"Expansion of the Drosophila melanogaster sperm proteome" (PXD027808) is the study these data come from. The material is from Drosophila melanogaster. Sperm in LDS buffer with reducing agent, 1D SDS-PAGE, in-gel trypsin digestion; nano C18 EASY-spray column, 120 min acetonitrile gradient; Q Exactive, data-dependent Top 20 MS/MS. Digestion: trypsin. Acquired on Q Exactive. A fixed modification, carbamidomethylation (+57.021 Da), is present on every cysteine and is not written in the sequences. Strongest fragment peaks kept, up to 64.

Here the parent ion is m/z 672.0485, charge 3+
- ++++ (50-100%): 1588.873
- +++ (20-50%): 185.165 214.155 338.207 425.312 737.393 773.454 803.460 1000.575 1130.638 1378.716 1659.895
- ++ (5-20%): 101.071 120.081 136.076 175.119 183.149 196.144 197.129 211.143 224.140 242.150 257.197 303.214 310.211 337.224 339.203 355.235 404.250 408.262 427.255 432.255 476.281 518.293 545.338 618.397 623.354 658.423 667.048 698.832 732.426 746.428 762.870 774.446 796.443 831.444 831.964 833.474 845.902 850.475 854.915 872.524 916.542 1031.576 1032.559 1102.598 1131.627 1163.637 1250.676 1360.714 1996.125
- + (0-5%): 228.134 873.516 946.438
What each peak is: {"y1": 175.12, "y2": 303.21, "y3": 432.26, "y4": 545.34, "y5": 658.42, "y6": 773.45, "y7": 872.52, "y8": 1000.58, "y9": 1163.64, "y10": 1250.68, "y11": 1378.72, "y13": 1588.87, "y14": 1659.90, "b2": 242.15, "b3": 355.24, "y11-H2O": 1360.71, "y12-H2O(2+)": 737.39, "b2-H2O": 224.14, "b3-H2O": 337.22, "b3-NH3": 338.21, "b4-H2O": 408.26, "b6-H2O": 618.40, "b8-H2O": 833.47, "a1": 101.07, "a2": 214.16, "int PI-CO": 183.15, "int PI": 211.14, "int QV": 228.13, "int PIQ": 339.20, "Imm-Y": 136.08}
Leading candidate: QLIAPIQSYQVDLIEKR (99%)
Elemental formula: C91H152N24O27 | Error: -1.1 ppm | Intensity explained: 60% | Backbone bonds with an ion: 14 of 16 | Species: Drosophila melanogaster | Measured neutral mass: 2013.124 Da | Residues whose order the peaks leave open: Q1-L2, P5-I6
Probable co-eluting peptide: LVVDIATLNTGVK/2 at m/z 671.90, with y4 404.25, b4 427.26, y5 518.29, y7 732.43, y8 803.46, y9 916.54, y10 1031.58, y11 1130.64